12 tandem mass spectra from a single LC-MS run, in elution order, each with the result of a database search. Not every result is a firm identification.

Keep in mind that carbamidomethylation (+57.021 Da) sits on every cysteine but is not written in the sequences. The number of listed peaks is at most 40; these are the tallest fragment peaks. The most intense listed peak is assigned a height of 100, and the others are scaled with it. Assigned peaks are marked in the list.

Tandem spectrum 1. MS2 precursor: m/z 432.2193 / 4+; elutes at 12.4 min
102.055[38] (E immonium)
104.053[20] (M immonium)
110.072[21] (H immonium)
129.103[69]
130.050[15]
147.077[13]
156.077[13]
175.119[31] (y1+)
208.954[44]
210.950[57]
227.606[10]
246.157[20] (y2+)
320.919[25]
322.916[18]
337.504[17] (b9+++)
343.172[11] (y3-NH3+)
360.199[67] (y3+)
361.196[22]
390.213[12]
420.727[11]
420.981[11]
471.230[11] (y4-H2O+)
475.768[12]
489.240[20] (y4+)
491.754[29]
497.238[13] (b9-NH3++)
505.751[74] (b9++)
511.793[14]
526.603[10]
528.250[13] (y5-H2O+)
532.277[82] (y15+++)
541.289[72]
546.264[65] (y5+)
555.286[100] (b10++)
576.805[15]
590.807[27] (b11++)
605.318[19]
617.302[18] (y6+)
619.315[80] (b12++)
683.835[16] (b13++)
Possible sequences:
1) MSERHARAAVAGENAR | 99%
Modified residues: none; Chemical formula: C68H116N28O23S; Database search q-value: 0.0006; Species: Homo sapiens; Peptide ends: one end was not made by the enzyme

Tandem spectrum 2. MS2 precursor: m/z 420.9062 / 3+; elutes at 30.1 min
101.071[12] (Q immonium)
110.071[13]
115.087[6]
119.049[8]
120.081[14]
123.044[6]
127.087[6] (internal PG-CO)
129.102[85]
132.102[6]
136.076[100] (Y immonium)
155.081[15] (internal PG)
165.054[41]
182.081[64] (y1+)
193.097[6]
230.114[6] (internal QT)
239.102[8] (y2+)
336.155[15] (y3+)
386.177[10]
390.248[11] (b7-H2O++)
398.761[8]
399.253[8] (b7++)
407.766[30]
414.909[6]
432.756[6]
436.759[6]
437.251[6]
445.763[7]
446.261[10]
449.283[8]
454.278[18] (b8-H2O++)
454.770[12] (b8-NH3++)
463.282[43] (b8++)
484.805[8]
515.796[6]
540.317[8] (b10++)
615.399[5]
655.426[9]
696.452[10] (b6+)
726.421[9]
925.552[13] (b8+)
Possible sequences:
1) AKVRIQTQPGY | 98%
Modified residues: none; Chemical formula: C56H93N17O16; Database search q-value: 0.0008; Species: Homo sapiens; Peptide ends: one end was not made by the enzyme

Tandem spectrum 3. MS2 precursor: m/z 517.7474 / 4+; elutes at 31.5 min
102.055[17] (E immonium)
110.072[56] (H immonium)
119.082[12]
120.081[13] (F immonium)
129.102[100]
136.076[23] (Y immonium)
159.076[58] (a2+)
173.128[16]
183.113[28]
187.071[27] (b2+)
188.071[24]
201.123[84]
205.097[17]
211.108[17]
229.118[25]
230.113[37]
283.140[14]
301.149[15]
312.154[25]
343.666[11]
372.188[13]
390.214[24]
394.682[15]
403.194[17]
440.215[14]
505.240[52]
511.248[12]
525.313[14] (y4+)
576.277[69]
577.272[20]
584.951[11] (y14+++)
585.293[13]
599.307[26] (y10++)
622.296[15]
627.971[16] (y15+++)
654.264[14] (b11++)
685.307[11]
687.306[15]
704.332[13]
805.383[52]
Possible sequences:
1) DAEFRHDSGYEVHHQKL | 90%
Modified residues: none; Chemical formula: C90H130N28O29; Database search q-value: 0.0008; Species: Homo sapiens; Peptide ends: one end was not made by the enzyme

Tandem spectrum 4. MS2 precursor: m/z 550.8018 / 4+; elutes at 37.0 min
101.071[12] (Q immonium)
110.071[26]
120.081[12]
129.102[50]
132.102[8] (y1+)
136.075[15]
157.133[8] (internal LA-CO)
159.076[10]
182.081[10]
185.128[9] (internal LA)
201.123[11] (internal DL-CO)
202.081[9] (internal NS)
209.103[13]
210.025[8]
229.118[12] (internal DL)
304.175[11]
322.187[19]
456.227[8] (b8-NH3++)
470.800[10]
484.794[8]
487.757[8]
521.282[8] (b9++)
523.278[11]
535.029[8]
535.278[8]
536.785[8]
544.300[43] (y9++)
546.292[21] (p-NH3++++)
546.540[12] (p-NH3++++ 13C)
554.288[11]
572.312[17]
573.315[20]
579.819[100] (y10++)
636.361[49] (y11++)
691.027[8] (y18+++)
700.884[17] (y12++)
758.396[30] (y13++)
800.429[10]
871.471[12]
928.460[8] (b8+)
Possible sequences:
1) KAKDLQDELAGNSEQRKRL with an M+1 precursor | 90%
Modified residues: none; Chemical formula: C91H159N31O32; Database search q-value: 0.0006; Species: Homo sapiens

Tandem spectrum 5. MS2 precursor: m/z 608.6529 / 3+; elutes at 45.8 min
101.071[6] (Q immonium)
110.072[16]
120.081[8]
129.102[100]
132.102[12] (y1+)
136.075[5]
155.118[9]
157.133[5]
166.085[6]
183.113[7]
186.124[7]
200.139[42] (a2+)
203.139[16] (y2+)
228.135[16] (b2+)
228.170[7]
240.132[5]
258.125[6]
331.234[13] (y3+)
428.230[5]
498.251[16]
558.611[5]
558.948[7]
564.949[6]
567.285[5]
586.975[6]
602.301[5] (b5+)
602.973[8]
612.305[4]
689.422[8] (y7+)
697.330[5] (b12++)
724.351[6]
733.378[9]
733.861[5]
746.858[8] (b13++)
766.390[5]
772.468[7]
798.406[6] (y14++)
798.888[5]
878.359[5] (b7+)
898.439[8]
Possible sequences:
1) NLDKMM[Oxidation]EQKSTAVKAL with an M+1 precursor | 75%
2) NLDKM[Oxidation]MEQKSTAVKAL with an M+1 precursor | 25%
The fragments leave the site open.
Species: Homo sapiens

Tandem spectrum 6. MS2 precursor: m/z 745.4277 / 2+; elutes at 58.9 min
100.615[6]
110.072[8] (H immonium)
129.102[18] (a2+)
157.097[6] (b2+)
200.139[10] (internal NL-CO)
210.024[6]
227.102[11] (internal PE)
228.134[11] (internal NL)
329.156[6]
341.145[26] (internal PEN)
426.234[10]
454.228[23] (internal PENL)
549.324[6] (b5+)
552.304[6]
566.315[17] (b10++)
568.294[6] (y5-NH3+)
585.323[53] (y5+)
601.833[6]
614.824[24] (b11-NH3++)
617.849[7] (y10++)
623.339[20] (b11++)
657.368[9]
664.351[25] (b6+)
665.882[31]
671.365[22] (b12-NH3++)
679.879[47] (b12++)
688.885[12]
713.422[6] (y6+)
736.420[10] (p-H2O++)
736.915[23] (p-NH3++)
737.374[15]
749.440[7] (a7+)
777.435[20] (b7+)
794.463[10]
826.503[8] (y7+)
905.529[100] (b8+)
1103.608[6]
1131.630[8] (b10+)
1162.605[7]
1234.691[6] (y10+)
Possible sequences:
1) GVVHRDLKPENLL | 85%
2) GVVHRDLKPENIL | 10%
I/L variants: identical fragment masses.
Modified residues: none; Chemical formula: C66H112N20O19

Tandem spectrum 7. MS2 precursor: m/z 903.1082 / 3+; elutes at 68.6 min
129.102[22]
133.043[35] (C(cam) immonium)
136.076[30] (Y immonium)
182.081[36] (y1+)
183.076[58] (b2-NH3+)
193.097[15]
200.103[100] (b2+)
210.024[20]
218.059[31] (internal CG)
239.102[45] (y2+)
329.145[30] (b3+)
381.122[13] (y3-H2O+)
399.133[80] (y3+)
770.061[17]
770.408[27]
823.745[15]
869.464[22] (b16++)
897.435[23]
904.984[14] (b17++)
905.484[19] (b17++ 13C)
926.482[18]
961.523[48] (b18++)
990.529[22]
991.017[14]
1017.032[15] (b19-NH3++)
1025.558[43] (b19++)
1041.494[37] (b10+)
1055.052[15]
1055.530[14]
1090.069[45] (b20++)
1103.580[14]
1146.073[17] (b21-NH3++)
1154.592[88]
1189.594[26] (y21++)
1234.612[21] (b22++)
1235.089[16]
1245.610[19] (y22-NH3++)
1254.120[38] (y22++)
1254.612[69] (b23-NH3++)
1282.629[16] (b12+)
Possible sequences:
1) AQEAEAARVDLQKKAQALQEECGY with an M+1 precursor | 99%
Modified residues: only the fixed ones; Chemical formula: C113H184N34O41S; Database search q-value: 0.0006; Species: Homo sapiens

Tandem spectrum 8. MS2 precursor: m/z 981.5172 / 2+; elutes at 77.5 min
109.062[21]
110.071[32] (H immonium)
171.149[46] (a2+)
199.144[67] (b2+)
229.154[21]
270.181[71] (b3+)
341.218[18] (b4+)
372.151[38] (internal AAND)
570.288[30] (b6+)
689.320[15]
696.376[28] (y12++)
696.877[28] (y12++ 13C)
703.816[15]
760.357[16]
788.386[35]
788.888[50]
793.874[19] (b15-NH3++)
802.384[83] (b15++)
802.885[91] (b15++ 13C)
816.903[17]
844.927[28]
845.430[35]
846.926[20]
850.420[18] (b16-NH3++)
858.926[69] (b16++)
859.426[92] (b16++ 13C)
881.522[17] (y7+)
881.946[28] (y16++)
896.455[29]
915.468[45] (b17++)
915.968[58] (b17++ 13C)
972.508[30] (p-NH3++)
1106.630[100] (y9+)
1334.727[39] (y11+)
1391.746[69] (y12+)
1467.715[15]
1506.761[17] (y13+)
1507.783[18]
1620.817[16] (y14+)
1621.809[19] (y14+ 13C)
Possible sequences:
1) VVAANDGPMPQTREHLLL with an M+1 precursor | 99%
Modified residues: none; Chemical formula: C85H141N25O26S; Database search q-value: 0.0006; Species: Homo sapiens

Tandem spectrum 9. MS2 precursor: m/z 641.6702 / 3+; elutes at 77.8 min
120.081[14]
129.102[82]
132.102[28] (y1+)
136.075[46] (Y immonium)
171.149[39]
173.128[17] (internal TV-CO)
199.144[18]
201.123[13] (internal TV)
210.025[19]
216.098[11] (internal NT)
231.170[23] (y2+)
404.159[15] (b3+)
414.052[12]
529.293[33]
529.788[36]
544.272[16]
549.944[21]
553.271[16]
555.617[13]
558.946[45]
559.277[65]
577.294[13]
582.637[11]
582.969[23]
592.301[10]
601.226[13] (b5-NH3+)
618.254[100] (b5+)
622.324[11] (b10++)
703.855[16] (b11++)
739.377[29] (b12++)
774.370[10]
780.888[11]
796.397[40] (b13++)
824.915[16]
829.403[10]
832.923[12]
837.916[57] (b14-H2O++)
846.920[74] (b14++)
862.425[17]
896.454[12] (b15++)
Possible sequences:
1) KCDVDIRKDLYANTVL | 99%
Modified residues: only the fixed ones; Chemical formula: C83H139N23O27S; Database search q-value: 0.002; Peptide ends: one end was not made by the enzyme

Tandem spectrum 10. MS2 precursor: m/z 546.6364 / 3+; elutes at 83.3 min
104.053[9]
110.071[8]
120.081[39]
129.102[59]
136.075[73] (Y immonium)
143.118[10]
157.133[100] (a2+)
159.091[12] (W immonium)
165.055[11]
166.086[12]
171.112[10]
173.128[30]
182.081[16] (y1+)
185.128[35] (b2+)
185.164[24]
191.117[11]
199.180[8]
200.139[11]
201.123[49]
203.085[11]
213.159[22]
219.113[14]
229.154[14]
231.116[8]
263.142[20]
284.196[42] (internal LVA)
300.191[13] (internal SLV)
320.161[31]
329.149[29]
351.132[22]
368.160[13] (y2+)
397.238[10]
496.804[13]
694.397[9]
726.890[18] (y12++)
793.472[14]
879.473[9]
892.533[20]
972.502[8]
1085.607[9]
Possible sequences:
1) AISLVATEKEKVWY with an M+1 precursor | 60%
2) anything else | 40%

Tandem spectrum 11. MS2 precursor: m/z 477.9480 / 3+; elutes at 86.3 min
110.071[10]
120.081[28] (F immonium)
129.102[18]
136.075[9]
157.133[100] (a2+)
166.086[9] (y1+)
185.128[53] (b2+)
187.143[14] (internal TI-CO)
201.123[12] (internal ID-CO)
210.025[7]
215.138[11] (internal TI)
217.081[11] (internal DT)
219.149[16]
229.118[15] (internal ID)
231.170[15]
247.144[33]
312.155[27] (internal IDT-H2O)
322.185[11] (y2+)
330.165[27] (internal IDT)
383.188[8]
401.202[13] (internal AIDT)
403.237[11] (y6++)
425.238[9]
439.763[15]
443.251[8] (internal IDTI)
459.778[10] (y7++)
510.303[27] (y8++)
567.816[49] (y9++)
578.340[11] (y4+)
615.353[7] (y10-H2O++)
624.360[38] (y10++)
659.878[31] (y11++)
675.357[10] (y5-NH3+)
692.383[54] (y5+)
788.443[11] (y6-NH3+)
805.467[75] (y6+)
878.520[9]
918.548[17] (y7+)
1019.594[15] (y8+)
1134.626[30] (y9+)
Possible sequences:
1) IAIDTIINQKRF | 99%
Modified residues: none; Chemical formula: C65H110N18O18; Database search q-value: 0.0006; Species: Homo sapiens; Peptide ends: one end was not made by the enzyme

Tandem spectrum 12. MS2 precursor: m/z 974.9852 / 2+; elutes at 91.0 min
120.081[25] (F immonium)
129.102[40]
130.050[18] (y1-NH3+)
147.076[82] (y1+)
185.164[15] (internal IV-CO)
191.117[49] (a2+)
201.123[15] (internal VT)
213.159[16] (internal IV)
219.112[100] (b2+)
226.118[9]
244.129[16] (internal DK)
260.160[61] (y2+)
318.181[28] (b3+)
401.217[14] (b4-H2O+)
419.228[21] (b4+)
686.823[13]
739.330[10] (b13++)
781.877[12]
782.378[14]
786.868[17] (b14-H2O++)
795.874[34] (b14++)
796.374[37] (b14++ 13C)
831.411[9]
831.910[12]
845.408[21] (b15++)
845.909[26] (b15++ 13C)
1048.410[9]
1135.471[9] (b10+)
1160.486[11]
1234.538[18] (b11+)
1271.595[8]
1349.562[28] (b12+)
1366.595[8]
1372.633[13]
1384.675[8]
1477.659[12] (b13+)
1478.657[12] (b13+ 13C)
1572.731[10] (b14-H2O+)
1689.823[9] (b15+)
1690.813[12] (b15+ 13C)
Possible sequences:
1) AFVTFDDHDSVDKIVIQ | 99%
Modified residues: none; Chemical formula: C88H133N21O29; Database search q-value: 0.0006; Peptide ends: one end was not made by the enzyme

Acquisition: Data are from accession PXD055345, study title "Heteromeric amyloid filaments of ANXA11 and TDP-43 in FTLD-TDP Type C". Biological source: Homo sapiens. Experimental condition: material: prefrontal cortex, sarkosyl-insoluble filament extract; clinical group: FTLD-TDP type C; extract: sarkosyl-insoluble, chymotrypsin digest; fraction: 4. Peptides were generated by digestion with chymotrypsin. Instrument: Q Exactive Plus (fragmentation by HCD).